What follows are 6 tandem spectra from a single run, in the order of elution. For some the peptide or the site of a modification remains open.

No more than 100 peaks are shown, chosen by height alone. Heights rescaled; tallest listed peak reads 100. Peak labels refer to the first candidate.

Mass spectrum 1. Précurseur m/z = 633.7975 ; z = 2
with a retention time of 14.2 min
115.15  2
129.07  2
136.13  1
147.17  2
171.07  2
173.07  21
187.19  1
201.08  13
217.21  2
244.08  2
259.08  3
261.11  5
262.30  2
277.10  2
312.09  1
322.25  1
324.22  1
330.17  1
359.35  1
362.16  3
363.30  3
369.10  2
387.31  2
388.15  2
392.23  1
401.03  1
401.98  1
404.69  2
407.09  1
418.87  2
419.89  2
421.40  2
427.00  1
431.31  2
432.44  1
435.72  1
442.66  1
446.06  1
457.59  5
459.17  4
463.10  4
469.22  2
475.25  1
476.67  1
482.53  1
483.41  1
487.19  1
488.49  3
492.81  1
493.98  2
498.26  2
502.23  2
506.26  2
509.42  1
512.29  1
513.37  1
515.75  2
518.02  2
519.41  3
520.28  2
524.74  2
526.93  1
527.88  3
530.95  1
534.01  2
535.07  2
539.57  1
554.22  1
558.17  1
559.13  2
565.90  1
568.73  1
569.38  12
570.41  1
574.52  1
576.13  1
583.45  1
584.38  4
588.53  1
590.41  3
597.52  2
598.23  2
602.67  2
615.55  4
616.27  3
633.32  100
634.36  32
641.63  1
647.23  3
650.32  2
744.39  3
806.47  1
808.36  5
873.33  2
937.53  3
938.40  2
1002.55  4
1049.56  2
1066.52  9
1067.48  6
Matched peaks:
- 147.17: y1
- 261.11: y2
- 362.16: y3
- 475.25: y4
- 590.41: y5
- 808.36: y7
- 404.69: y7(2+)
- 937.53: y8
- 469.22: y8(2+)
- 1066.52: y9
- 201.08: b2
- 330.17: b3
- 459.17: b4
- 129.07: y1-18
- 244.08: y2-17
- 312.09: b3-18
- 512.29: b5-18
- 173.07: a2
- 502.23: a5
- 938.40: y8 M+1
- 1067.48: y9 M+1
Assignment: TVEEAM[Oxidation]N[Deamidated]ITNK
Match probability: 0.90
Lower-ranked matches: TVEEAM[Oxidation]NITN[Deamidated]K (0.05)
Calculated monoisotopic mass: 1265.5809 Da
Precursor error: -0.4 ppm
Cleavages seen: 8 of 10
Order not fixed by the main ion series: T1-V2, A5-M6

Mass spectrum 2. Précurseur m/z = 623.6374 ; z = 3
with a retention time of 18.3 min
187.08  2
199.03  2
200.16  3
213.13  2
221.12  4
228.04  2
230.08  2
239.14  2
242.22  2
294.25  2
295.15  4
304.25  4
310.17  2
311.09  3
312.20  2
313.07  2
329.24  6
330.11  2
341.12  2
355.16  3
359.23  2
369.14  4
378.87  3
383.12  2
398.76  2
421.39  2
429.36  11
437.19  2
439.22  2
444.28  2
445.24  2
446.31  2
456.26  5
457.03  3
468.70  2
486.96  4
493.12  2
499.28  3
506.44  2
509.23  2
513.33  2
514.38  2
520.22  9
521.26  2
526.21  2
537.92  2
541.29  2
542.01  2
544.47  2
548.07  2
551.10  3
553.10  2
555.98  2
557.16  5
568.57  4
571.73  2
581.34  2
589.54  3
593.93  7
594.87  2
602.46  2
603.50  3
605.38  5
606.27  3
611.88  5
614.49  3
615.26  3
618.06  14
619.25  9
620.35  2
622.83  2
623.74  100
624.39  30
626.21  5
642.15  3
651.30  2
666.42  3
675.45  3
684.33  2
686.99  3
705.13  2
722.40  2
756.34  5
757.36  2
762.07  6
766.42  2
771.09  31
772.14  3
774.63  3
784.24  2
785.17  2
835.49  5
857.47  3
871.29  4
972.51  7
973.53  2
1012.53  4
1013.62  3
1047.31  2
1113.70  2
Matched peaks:
- 304.25: y2
- 520.22: y4
- 756.34: y6
- 378.87: y6(2+)
- 857.47: y7
- 429.36: y7(2+)
- 972.51: y8
- 486.96: y8(2+)
- 593.93: y10(2+)
- 651.30: y11(2+)
- 686.99: y12(2+)
- 722.40: y13(2+)
- 771.09: y14(2+)
- 835.49: y15(2+)
- 871.29: y16(2+)
- 200.16: b2
- 329.24: b3
- 1012.53: b10
- 1113.70: b11
- 626.21: b12(2+)
- 675.45: b13(2+)
- 762.07: y14-18(2+)
- 774.63: b15-18(2+)
- 618.06: p-18(3+)
- 521.26: y4 M+1
- 757.36: y6 M+1
- 973.53: y8 M+1
- 1013.62: b10 M+1
Assignment: KAEPAAN[Deamidated]TIDTHVSEER
Match probability: 0.98
Lower-ranked matches: none found
Calculated monoisotopic mass: 1867.8912 Da
Precursor error: -0.4 ppm
Cleavages seen: 13 of 16
Order not fixed by the main ion series: T8-I9, S14-E15, E16-R17

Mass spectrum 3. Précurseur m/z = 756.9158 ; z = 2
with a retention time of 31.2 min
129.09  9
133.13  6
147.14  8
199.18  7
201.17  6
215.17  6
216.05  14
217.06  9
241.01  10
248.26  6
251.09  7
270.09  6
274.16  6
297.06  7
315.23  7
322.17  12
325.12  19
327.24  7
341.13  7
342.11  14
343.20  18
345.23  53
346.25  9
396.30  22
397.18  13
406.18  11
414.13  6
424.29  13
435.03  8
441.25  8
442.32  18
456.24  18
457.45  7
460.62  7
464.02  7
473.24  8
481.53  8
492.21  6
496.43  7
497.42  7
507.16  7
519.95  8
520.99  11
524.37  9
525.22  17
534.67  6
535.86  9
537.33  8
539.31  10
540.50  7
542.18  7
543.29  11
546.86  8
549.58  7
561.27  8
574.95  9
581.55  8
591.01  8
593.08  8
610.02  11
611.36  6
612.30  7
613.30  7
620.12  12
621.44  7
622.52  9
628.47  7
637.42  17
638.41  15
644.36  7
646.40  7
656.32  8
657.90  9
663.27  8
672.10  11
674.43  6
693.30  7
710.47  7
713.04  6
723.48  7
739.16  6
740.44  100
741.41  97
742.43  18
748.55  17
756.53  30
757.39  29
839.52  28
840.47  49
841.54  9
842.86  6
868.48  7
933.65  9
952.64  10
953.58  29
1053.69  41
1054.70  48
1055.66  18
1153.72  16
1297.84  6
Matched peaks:
- 147.14: y1
- 248.26: y2
- 345.23: y3
- 473.24: y4
- 740.44: y7
- 839.52: y8
- 952.64: y9
- 1053.69: y10
- 274.16: b3
- 561.27: b6
- 674.43: b7
- 129.09: y1-18
- 327.24: y3-18
- 456.24: y4-17
- 723.48: y7-17
- 199.18: b2-18
- 343.20: b4-18
- 442.32: b5-18
- 543.29: b6-18
- 656.32: b7-18
- 646.40: a7
Assignment: TN[Deamidated]GSVTIVPGIQPTK
Match probability: 0.65
Lower-ranked matches: TNGSVTIVPGIQ[Deamidated]PTK (0.20)

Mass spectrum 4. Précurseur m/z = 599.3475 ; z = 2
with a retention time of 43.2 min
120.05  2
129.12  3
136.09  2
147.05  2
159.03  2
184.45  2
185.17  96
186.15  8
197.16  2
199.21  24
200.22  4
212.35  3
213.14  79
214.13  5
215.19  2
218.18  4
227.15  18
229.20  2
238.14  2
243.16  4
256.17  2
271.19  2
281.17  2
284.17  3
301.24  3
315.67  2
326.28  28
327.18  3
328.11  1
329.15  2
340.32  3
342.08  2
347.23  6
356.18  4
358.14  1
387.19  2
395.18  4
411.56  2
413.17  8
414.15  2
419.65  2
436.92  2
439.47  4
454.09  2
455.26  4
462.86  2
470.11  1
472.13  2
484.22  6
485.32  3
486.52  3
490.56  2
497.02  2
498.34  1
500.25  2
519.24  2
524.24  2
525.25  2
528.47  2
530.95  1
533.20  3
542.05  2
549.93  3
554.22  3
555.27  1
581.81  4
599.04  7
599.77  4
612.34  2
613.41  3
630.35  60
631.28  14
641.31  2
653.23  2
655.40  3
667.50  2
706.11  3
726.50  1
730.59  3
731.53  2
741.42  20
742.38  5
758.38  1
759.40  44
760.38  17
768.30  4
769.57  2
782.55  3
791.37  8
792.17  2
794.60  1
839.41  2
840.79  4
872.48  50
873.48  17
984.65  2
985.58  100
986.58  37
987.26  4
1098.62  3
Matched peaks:
- 147.05: y1
- 218.18: y2
- 347.23: y3
- 533.20: y4
- 630.35: y5
- 315.67: y5(2+)
- 759.40: y6
- 872.48: y7
- 985.58: y8
- 1098.62: y9
- 549.93: y9(2+)
- 213.14: b2
- 326.28: b3
- 439.47: b4
- 129.12: y1-18
- 329.15: y3-18
- 613.41: y5-17
- 741.42: y6-18
- 185.17: a2
- 631.28: y5 M+1
- 760.38: y6 M+1
- 873.48: y7 M+1
- 986.58: y8 M+1
Assignment: VILIQ[Deamidated]PWEAK
Match probability: 0.99
Lower-ranked matches: none found
Calculated monoisotopic mass: 1196.6805 Da
Precursor error: -0.1 ppm
Cleavages seen: 9 of 9
Order not fixed by the main ion series: none

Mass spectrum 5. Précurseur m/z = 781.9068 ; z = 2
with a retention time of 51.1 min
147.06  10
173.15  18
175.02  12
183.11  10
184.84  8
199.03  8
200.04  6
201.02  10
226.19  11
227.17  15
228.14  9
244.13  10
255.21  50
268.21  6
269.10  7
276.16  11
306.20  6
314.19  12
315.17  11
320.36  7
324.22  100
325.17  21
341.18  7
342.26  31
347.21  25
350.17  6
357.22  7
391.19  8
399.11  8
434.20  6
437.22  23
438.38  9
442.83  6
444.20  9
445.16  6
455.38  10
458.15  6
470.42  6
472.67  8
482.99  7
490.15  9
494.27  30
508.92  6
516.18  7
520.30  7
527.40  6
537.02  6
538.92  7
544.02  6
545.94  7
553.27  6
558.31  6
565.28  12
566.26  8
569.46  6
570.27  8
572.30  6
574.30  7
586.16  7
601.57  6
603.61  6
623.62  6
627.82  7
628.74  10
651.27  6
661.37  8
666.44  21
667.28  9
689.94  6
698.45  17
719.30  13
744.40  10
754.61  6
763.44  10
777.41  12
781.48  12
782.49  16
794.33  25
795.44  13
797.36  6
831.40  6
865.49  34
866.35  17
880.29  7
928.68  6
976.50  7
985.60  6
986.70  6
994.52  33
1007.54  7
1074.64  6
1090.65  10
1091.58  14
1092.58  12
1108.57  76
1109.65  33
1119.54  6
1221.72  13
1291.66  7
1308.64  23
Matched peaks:
- 147.06: y1
- 276.16: y2
- 347.21: y3
- 494.27: y4
- 565.28: y5
- 666.44: y6
- 794.33: y7
- 865.49: y8
- 994.52: y9
- 1108.57: y10
- 1221.72: y11
- 1308.64: y12
- 255.21: b2
- 342.26: b3
- 455.38: b4
- 569.46: b5
- 698.45: b6
- 777.41: y7-17
- 976.50: y9-18
- 1091.58: y10-17
- 1291.66: y12-17
- 324.22: b3-18
- 437.22: b4-18
- 227.17: a2
- 314.19: a3
- 438.38: b4-18 M+1
- 667.28: y6 M+1
- 795.44: y7 M+1
- 866.35: y8 M+1
- 1092.58: y10-17 M+1
- 1109.65: y10 M+1
Assignment: [Formyl]-IISLNEAQTAFAEK
Match probability: 0.80
Lower-ranked matches: none found

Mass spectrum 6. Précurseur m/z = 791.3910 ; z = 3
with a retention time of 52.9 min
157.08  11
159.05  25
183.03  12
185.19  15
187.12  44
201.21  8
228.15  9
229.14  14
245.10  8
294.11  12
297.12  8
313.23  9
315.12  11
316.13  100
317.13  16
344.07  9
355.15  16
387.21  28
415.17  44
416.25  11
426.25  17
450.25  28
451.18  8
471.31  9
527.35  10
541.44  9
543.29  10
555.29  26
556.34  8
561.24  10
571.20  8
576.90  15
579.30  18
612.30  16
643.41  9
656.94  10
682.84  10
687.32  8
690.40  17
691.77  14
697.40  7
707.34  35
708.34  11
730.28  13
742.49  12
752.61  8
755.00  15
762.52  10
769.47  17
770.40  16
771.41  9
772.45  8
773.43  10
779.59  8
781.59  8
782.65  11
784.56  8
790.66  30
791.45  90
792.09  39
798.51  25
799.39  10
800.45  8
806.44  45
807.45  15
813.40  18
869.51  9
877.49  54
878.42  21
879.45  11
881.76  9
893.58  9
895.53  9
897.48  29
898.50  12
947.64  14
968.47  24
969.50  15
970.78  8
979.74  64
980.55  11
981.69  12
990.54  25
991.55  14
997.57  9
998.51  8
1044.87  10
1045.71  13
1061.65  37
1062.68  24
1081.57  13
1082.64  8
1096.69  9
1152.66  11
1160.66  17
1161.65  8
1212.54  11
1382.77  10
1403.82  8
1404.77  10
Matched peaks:
- 294.11: y2
- 450.25: y4
- 579.30: y5
- 707.34: y6
- 806.44: y7
- 877.49: y8
- 990.54: y9
- 1061.65: y10
- 1160.66: y11
- 1403.82: y13
- 895.53: y16(2+)
- 979.74: y18(2+)
- 187.12: b2
- 316.13: b3
- 415.17: b4
- 1212.54: b11
- 691.77: b13(2+)
- 897.48: b17(2+)
- 561.24: y5-18
- 682.84: b13-18(2+)
- 981.69: b19-18(2+)
- 387.21: a4
- 555.29: a6
- 416.25: b4 M+1
- 451.18: y4 M+1
- 708.34: y6 M+1
- 807.45: y7 M+1
- 878.42: y8 M+1
- 991.55: y9 M+1
- 1062.68: y10 M+1
- 1161.65: y11 M+1
Assignment: ADEVPAWAEGWVALAVQEGVM[Oxidation]K
Match probability: 0.99
Lower-ranked matches: none found
Calculated monoisotopic mass: 2371.1518 Da
Precursor error: -0.3 ppm
Cleavages seen: 14 of 21
Order not fixed by the main ion series: A1-D2, P5-A6, W7-E9, G10-W11, G19-V20, M21-K22

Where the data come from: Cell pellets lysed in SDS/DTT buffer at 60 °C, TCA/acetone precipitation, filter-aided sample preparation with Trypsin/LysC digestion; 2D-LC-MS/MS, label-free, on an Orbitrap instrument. Sample details: organism: Ruminiclostridium cellulolyticum + Desulfovibrio vulgaris + Methanospirillum hungatei + Methanosaeta concilii; strain: H10 + Hildenborough + JF-1 + GP6; material: cells (quad-culture cell pellet); medium: modified VM medium with 10 g/L cellulose. Digest: trypsin. These are HCD spectra acquired on LTQ Orbitrap Elite. Expect fragment mass errors of up to 0.5 m/z.